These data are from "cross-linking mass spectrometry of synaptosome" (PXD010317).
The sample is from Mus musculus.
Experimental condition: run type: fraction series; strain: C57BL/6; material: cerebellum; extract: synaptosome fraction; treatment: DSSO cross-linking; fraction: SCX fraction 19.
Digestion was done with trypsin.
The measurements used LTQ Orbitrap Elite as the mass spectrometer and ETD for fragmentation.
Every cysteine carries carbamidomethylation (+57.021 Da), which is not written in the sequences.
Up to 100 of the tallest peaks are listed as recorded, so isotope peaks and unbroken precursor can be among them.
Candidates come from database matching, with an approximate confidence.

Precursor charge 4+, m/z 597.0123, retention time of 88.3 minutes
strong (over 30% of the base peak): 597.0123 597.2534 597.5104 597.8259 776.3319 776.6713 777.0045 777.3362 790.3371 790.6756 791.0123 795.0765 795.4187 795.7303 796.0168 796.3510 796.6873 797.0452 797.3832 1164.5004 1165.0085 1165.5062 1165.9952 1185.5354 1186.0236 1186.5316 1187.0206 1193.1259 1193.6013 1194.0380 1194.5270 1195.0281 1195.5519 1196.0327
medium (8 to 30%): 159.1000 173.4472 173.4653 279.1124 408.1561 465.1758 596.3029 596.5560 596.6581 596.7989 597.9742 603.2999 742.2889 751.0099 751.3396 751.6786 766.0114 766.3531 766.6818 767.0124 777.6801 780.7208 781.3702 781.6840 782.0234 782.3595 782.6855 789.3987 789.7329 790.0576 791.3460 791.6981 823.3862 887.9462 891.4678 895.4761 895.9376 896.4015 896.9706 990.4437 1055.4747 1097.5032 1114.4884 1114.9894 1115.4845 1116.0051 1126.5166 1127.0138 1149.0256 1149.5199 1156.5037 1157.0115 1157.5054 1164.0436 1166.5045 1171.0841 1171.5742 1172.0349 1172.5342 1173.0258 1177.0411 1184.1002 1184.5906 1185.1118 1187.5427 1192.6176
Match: TCEGYNEIIFPHCACDSRR
Conf.: highly likely, 90%
Also possible: -
PTMs: only the fixed ones
Chemical formula: C98H149N31O33S3
Calculated mass: 2384.0096 Da
Error: +4.4 ppm
Matched intensity: 7%
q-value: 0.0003
Protein: Sorting nexin-27 (Snx27, Q3UHD6)
Protein's organism: Mus musculus
Measured neutral mass: 2384.020 Da
Residues the ladder does not order: T1-C2, Y5-N6, E7-I9, F10-R18
Assigned peaks: 159.1000 z1, 279.1124 c2, 408.1561 c3, 465.1758 c4, 597.0123 prec(4+), 742.2889 c6, 1097.5032 c9, 1114.4884 c18(2+), 1114.9894 c18(2+) M+1, 1115.4845 c18(2+) M+2